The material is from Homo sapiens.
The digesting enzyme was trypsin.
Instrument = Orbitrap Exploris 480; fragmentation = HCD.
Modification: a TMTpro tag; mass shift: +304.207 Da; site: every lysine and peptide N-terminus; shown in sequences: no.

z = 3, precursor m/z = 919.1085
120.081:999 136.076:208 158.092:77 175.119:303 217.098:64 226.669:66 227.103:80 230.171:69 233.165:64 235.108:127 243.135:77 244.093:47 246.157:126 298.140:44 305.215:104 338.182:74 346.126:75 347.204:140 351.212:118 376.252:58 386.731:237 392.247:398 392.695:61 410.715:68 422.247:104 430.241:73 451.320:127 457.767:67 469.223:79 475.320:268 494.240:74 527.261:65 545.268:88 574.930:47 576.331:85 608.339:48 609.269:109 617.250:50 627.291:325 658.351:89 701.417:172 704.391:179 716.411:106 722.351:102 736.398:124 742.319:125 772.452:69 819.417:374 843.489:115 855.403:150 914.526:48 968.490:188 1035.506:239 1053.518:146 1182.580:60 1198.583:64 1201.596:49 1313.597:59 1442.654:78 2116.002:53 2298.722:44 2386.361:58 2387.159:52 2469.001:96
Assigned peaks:
120.081: Imm-F
136.076: Imm-Y
158.092: y1-NH3
175.119: y1
217.098: internal FS-H2O
235.108: internal FS
243.135: internal IE
244.093: internal QD
305.215: cleaved tag
338.182: y2
346.126: internal EDT
392.247: b1
469.223: y3
576.331: b3
627.291: y5
704.391: b4
742.319: y6
819.417: b5
855.403: y7
968.490: y8
1035.506: b7-H2O
1053.518: b7
1182.580: b8-H2O
1198.583: y10
1313.597: y11
1442.654: y12
First choice: SPSQDFSFIEDTEILDSAMYR
Conf.: 99%
Chemical formula: C115[13C]7H184N26[15N]2O42S
Calculated mass: 2754.3019 Da
Precursor error: +0.6 ppm
Share of listed intensity explained: 58%
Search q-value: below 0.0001
Observed mass: 2754.304 Da
Stretches of unproven order: P2-S3, F6-S7, F8-I9, T12-E13, S17-A18